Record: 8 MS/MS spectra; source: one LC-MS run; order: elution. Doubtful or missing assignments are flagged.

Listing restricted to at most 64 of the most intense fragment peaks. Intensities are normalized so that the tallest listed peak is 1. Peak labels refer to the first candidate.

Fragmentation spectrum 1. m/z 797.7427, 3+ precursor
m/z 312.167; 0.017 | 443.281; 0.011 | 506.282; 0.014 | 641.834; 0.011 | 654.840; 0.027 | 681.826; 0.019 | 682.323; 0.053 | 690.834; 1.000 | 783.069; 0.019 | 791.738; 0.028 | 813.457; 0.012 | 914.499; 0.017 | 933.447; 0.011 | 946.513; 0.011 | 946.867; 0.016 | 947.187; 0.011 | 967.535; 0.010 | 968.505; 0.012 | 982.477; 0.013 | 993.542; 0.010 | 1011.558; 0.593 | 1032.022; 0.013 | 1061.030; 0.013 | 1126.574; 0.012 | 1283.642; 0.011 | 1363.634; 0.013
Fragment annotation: none
ID: unassigned

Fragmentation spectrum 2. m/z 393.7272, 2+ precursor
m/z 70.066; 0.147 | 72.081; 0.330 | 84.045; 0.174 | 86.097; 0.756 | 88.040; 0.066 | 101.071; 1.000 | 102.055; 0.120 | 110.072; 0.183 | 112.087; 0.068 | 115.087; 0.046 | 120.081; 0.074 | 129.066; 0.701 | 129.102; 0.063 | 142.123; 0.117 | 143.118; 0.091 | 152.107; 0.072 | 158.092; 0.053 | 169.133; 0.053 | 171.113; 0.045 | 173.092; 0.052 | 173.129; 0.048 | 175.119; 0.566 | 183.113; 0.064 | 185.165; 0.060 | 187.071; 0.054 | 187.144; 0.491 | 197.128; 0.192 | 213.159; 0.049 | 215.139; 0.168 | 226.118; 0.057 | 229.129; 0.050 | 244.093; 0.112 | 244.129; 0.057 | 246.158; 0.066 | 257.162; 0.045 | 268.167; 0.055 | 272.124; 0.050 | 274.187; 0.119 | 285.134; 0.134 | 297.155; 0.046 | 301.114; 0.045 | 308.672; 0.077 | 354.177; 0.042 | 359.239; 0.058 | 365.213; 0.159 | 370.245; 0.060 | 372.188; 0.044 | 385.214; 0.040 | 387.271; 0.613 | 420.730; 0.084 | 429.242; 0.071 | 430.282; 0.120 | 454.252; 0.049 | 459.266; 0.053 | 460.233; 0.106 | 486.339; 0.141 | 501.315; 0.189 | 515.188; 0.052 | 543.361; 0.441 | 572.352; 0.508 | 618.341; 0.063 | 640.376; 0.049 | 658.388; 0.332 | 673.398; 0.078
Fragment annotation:
72.081 imm(V)
86.097 imm(L/I)
88.040 imm(D)
101.071 a2
112.087 imm(R-NH3)
129.066 b2
158.092 y1-NH3
175.119 y1
185.165 int. VL-CO
187.071 int. AD
213.159 int. VL
244.093 b3
257.162 y2-NH3
272.124 int. DGV
274.187 y2
301.114 b4
365.213 y7++
370.245 y3-NH3
385.214 precursor-NH3++
387.271 y3
486.339 y4
543.361 y5
640.376 y6-H2O
658.388 y6
ID: GADGVLVR, 98%
Modifications: none | Elemental formula: C33H59N11O11 | Precursor error: +0.4 ppm | Protein: DNA-directed RNA polymerase subunit beta' (rpoC, Q0RRS9) | Residues whose order the peaks leave open: none
Probably mixed in: LTAAAIAR (2+, m/z 393.75): b2 215.139, y2 246.158, y3 359.239, y5 501.315, y6 572.352, y7 673.398

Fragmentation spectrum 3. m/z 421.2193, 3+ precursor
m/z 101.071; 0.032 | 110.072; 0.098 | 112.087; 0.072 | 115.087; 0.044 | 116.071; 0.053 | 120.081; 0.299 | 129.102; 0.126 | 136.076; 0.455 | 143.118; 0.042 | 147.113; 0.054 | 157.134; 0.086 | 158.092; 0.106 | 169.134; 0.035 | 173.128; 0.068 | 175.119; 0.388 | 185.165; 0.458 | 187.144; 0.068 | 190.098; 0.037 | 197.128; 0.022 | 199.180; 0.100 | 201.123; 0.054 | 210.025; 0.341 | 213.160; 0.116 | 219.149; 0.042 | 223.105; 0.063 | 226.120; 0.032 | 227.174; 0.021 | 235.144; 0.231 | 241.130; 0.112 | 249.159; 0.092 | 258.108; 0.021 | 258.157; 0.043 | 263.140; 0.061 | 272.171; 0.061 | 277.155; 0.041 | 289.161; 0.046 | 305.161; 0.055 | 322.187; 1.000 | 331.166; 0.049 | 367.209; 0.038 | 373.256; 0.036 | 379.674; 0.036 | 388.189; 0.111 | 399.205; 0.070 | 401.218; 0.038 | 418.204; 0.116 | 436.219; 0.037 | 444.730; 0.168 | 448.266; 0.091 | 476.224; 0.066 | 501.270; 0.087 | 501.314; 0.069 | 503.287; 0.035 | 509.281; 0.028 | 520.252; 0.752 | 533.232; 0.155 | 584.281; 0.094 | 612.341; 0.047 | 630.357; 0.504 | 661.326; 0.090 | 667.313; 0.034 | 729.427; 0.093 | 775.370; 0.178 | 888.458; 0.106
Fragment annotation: none
ID: no reliable match
Seems to contain ions of: VYILNKDEGGR (3+, m/z 421.89): y1 175.119, b2 263.140, y3 289.161, y4 418.204, y5 533.232, y6 661.326, y7 775.370, y8 888.458

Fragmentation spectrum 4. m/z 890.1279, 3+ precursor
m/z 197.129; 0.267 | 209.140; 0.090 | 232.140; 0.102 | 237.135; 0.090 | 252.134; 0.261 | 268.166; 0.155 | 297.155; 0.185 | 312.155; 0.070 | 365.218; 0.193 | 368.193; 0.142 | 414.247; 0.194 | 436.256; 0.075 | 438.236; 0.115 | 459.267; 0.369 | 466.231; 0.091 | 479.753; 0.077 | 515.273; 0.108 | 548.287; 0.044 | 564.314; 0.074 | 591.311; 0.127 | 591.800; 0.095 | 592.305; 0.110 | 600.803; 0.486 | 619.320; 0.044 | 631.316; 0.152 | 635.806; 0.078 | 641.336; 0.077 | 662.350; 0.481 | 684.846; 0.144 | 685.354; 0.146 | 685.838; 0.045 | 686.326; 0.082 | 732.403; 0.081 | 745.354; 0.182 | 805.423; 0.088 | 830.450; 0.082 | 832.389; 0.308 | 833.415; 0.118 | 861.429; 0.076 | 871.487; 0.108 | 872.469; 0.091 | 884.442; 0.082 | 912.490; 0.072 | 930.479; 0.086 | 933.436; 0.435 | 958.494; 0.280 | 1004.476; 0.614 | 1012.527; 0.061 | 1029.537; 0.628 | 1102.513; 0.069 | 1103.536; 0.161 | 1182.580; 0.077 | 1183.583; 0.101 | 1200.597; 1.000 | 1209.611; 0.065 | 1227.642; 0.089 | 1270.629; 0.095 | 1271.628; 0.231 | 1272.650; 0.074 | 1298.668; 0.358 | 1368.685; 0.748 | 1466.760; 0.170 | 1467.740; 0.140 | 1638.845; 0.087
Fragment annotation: none
ID: unidentified
Seems to contain ions of: APEPAPVPAQAPTAPAPVATSNGDGGIGR (3+, m/z 889.45): y2 232.140, y5 459.267, b5 466.231, y7 631.316, b7 662.350, y8 745.354, y9 832.389, y10 933.436, b10 958.494, y11 1004.476, b11 1029.537, y12 1103.536, y13 1200.597, b13 1227.642, y14 1271.628, b14 1298.668, y15 1368.685, b16 1466.760

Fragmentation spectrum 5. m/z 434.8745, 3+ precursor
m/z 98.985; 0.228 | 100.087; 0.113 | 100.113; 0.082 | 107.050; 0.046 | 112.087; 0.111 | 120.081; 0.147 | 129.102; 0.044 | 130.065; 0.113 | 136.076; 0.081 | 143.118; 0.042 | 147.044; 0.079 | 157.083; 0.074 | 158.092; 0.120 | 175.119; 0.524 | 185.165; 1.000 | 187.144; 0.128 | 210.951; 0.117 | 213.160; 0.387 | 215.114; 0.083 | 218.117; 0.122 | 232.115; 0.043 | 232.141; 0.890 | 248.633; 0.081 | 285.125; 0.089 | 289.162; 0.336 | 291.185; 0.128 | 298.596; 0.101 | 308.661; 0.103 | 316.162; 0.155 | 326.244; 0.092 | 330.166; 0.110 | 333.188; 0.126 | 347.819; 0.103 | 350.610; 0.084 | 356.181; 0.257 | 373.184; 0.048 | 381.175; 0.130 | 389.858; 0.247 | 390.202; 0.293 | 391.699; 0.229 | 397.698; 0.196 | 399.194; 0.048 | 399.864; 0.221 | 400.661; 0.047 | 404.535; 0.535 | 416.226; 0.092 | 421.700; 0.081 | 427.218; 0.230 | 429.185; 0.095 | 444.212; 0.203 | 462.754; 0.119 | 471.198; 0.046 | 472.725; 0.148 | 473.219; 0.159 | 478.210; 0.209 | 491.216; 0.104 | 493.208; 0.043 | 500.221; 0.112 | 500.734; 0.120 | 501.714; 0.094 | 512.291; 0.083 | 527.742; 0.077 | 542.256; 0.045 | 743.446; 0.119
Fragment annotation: none
ID: not identified

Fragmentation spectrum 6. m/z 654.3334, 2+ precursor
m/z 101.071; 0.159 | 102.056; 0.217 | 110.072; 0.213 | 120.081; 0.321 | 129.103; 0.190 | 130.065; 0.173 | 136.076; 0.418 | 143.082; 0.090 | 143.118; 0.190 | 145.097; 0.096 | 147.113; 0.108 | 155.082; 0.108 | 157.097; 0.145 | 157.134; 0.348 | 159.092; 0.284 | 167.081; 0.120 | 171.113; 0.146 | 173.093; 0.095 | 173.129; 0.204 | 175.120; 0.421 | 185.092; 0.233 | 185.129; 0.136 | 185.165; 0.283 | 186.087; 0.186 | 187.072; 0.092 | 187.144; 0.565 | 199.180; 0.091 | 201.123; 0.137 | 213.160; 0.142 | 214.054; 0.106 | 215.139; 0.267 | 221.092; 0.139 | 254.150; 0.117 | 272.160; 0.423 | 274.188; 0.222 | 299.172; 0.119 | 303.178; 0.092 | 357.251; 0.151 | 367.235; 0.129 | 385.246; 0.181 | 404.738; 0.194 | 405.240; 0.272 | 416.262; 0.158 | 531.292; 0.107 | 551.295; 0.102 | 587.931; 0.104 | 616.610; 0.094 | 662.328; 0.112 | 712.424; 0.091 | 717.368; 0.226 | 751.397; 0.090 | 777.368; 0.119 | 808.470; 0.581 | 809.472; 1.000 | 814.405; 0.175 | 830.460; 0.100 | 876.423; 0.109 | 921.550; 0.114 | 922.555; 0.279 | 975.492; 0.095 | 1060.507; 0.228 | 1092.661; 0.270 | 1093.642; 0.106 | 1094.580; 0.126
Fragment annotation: none
ID: none found

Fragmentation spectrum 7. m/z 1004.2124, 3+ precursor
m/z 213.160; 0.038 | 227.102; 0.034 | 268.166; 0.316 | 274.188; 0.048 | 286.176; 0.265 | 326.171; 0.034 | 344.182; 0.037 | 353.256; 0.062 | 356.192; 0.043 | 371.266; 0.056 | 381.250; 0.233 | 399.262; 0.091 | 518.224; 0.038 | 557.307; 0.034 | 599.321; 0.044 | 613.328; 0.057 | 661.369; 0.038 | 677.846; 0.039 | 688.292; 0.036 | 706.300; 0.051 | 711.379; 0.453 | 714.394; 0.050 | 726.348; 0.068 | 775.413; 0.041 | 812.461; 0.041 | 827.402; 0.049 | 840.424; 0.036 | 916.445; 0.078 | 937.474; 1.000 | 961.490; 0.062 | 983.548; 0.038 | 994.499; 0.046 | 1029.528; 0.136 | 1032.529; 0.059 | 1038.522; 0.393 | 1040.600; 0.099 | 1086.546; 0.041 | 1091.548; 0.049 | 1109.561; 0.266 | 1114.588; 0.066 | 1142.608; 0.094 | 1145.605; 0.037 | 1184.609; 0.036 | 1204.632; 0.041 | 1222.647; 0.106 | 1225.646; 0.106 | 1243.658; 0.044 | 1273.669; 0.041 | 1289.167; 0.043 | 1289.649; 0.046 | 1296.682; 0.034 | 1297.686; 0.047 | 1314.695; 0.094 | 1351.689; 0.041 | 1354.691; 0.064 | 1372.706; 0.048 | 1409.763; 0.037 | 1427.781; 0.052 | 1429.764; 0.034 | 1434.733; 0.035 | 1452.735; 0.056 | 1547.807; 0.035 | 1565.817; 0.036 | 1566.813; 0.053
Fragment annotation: none
ID: unassigned

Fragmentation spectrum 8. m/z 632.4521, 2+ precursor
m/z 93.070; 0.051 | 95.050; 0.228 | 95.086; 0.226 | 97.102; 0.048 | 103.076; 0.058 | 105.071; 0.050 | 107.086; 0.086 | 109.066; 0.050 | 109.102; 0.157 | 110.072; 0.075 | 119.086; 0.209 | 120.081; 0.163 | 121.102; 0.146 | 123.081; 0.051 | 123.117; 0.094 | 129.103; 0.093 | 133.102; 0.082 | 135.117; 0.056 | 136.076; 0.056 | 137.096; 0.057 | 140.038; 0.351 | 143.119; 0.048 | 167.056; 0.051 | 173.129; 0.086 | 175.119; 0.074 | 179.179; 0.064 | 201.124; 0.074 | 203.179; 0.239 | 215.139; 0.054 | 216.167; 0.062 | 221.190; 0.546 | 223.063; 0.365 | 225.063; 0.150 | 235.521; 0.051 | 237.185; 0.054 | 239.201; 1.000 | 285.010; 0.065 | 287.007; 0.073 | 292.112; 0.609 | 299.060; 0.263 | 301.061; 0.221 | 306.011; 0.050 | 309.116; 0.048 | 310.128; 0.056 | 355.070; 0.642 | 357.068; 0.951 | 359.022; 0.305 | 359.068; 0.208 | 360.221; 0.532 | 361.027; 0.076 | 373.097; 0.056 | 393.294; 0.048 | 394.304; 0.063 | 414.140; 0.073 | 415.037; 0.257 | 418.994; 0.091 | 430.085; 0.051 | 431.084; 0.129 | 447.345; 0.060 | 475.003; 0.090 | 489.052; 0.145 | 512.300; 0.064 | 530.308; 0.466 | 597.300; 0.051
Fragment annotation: none
ID: none found

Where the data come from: Sampled organism(s): Frankia alni ACN14a. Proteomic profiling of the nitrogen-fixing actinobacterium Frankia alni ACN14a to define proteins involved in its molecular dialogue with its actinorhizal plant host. The sample: strain: ACN14a. Digestion was done with trypsin. Instrument = Q Exactive.